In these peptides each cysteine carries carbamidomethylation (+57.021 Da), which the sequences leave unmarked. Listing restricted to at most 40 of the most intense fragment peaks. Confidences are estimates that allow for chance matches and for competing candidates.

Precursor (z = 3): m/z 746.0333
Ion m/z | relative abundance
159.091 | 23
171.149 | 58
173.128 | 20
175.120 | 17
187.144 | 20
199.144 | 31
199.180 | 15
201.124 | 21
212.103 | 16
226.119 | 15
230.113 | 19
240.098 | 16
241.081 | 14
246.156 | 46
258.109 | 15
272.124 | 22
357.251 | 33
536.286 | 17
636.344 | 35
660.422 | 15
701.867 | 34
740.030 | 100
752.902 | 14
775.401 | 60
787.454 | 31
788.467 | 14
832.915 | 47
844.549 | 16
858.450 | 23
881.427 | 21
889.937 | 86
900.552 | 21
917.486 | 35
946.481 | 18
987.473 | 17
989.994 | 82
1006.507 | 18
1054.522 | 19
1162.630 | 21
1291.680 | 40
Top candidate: QESLNDFMSLGRPSWLEAR (99%)
Modified residues: none; Formula: C97H150N28O31S; Error: +1.7 ppm; Cleavages seen: 12 of 18
Peak labels: 159.091 is immonium W, 173.128 is internal-SL-CO, 175.120 is y1, 201.124 is internal-SL, 230.113 is a2, 240.098 is b2-H2O, 241.081 is b2-NH3, 246.156 is y2, 258.109 is b2, 536.286 is y9 2+, 636.344 is y11 2+, 701.867 is y12 2+, 740.030 is p-H2O 3+, 775.401 is y13 2+, 832.915 is y14 2+, 858.450 is y7, 881.427 is y15-NH3 2+, 889.937 is y15 2+, 946.481 is y16 2+, 989.994 is y17 2+, 1054.522 is y18 2+

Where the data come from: Biological source: Nasonia vitripennis. Protease for the digest: trypsin. The measurements were made on Q Exactive HF.